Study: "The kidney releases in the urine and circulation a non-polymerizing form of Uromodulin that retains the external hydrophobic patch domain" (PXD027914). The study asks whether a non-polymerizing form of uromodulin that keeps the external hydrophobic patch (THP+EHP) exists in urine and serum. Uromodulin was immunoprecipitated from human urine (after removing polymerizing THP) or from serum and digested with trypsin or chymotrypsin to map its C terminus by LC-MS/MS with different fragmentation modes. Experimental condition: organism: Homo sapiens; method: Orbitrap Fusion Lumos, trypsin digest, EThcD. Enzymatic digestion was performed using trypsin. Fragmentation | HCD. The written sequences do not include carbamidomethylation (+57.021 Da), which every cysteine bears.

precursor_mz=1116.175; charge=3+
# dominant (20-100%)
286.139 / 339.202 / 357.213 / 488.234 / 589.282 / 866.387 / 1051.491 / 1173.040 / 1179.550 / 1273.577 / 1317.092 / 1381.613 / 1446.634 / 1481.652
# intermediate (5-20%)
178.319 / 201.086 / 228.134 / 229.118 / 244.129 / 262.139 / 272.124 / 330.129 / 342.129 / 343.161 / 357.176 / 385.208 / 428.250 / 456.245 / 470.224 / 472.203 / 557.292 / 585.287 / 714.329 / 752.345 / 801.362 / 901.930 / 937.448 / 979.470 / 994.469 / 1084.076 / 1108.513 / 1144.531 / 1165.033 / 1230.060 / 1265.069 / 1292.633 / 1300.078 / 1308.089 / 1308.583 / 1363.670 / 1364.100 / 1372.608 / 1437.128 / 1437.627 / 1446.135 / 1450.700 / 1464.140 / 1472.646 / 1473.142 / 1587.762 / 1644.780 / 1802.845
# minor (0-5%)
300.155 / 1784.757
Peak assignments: 262.139 is y2, 488.234 is y4, 589.282 is y5, 752.345 is y6, 866.387 is y7, 979.470 is y8, 1108.513 is y9, 1179.550 is y10, 1292.633 is y11, 1363.670 is y12, 1450.700 is y13, 1587.762 is y14, 1644.780 is y15, 1802.845 is y17, 901.930 is y17²⁺, 937.448 is y18²⁺, 994.469 is y19²⁺, 1051.491 is y20²⁺, 1144.531 is y21²⁺, 1173.040 is y22²⁺, 1230.060 is y23²⁺, 1273.577 is y24²⁺, 1317.092 is y25²⁺, 1381.613 is y26²⁺, 1446.135 is y27²⁺, 1481.652 is y28²⁺, 229.118 is b2, 286.139 is b3, 385.208 is b4, 456.245 is b5, 585.287 is b6, 714.329 is b7, 801.362 is b8, 244.129 is y2-H2O, 470.224 is y4-H2O, 1265.069 is y24-NH3²⁺, 1308.089 is y25-H2O²⁺, 1308.583 is y25-NH3²⁺, 1372.608 is y26-H2O²⁺, 1437.128 is y27-H2O²⁺, 1437.627 is y27-NH3²⁺, 1472.646 is y28-H2O²⁺, 1473.142 is y28-NH3²⁺, 357.213 is a4, 428.250 is a5, 557.292 is a6, 201.086 is internal AE, 228.134 is internal LN, 272.124 is internal DGV, 300.155 is internal VAE, 330.129 is internal AEE, 342.129 is internal PED, 343.161 is internal DGVA, 357.176 is internal ELN, 1446.634 is y27²⁺+i
Top hit: LDGVAEESSNGWNNAGTGHSALAELNYTPEDK
Probability: 99%
Alternative assignments: n/a
PTMs: none | Molecular formula: C141H212N40O55 | Calculated monoisotopic mass: 3345.5022 Da | Matched intensity: 91% | Bond coverage: 27 of 31 | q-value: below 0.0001 | Residues whose order the peaks leave open: L1-D2, G16-T17, P29-E30, D31-K32